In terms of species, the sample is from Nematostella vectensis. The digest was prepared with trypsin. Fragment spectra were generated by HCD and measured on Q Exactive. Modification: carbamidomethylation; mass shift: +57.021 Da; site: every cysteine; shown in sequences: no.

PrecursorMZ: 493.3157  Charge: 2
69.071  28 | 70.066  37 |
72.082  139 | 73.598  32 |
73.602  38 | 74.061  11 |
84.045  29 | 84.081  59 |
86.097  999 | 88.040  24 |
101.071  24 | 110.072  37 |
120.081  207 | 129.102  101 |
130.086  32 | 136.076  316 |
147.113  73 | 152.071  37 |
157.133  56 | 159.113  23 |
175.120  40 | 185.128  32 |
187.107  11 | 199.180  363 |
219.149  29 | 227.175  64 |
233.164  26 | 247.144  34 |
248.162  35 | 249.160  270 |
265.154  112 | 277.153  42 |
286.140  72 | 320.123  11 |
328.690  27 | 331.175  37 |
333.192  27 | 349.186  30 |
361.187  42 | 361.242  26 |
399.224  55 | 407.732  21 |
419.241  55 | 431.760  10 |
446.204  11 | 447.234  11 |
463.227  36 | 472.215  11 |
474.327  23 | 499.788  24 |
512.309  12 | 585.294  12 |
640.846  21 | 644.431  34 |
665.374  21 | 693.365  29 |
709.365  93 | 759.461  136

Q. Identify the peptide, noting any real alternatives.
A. LIDGILLTK (0.90)

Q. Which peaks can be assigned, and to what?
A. imm. T = 74.06; imm. K-NH3 = 84.08; imm. L/I = 86.10; imm. D = 88.04; y1-H2O = 129.10; y1-NH3 = 130.09; y1 = 147.11; a2 = 199.18; b2 = 227.18; y2 = 248.16; int(IDG) = 286.14; y3 = 361.24; b4 = 399.22; y4 = 474.33; b5 = 512.31; y6 = 644.43; y7 = 759.46

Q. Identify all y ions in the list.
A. y1, y2, y3, y4, y6 and y7.